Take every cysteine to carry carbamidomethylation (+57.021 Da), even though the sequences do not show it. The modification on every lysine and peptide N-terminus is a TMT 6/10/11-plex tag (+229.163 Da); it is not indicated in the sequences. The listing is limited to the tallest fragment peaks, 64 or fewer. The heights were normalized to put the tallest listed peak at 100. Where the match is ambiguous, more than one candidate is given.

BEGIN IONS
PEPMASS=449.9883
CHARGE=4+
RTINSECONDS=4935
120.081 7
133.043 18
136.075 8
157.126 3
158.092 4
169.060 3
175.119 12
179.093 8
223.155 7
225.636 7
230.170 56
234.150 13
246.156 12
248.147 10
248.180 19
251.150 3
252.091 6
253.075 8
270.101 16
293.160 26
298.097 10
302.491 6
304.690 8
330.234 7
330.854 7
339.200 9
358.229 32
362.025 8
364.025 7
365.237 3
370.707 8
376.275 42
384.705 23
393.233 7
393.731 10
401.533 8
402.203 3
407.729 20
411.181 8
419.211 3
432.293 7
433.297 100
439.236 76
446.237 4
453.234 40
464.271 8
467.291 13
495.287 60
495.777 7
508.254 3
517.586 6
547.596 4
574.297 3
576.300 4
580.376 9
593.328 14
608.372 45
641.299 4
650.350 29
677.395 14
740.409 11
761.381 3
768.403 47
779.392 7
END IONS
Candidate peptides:
1. QHICHIEGCGK	99%
Calculated mass: 1795.9227 Da | Precursor error: +0.8 ppm | Share of listed intensity explained: 64% | Bonds covered: 10 of 10 | Protein: Transcription factor Sp4 (SP4, Q02446) | Position in protein: 646-656 | Observed mass: 1795.924 Da
Marked peaks: 133.043 imm(C(cam)), 223.155 internal HI-CO, 230.170 cleaved tag, 248.147 b2^2, 251.150 internal HI, 270.101 internal CH-CO, 298.097 internal CH, 302.491 b5^3, 304.690 b3^2, 330.234 a1, 358.229 b1, 376.275 y1, 384.705 b4^2, 402.203 b8^3, 411.181 internal HIC, 433.297 y2, 453.234 b5^2, 467.291 a2, 495.287 b2, 574.297 b7^2, 576.300 y3-NH3, 580.376 a3, 593.328 y3, 608.372 b3, 650.350 y4, 740.409 a4, 761.381 y5-H2O, 768.403 b4, 779.392 y5

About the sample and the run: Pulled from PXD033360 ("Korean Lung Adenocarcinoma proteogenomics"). Source species: Homo sapiens. Conditions of this sample: material: lung tissue; clinical group: never-smoker lung adenocarcinoma without EGFR or ALK alteration; extract: tryptic peptides, high-pH reversed-phase fraction, global proteome; fraction: 14. Proteins were cut into peptides with trypsin. MS2 spectra: HCD, acquired on Q Exactive.